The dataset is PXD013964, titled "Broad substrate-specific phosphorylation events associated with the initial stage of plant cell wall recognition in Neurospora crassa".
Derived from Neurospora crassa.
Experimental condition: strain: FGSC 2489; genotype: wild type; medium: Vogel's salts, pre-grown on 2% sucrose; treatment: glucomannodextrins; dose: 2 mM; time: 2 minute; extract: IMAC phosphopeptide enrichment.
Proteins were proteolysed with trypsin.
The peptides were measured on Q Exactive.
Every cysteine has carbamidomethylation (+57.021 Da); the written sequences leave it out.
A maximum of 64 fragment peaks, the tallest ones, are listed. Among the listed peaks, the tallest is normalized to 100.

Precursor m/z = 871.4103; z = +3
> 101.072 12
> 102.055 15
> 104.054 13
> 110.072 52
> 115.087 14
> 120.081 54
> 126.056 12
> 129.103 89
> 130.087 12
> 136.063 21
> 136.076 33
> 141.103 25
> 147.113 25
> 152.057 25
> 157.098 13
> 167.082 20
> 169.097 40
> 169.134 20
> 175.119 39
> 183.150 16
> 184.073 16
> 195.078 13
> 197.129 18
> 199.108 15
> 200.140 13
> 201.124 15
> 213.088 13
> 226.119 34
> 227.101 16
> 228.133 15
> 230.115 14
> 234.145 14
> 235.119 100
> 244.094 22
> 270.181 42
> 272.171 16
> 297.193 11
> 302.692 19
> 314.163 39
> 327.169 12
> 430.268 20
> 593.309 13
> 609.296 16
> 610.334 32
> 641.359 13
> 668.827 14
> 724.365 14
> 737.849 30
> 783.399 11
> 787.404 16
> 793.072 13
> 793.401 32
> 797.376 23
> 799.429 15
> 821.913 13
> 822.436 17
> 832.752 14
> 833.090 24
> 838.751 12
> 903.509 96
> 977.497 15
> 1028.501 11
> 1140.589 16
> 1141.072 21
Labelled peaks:
175.12	y1 +R
272.17	y2 +P
610.33	y6
903.51	y9 +PPV
235.12	b2 +HP
593.31	y6-NH3
977.50	y20-H3PO4^2
1140.59	y23-H3PO4^2
314.16	b3-H2O
668.83	b13-H3PO4^2
838.75	prec-H3PO4^3
327.17	internal PQT
101.07	immonium Q
110.07	immonium H
Peptide matches:
#1 HPPQTPS[Phospho]GPSRPDTSSPPVPPSGPR: 0.25
#2 HPPQTPSGPS[Phospho]RPDTSSPPVPPSGPR: 0.20
#3 HPPQTPSGPSRPDTSS[Phospho]PPVPPSGPR: 0.20
#4 HPPQT[Phospho]PSGPSRPDTSSPPVPPSGPR: 0.15
The site of the modification is ambiguous.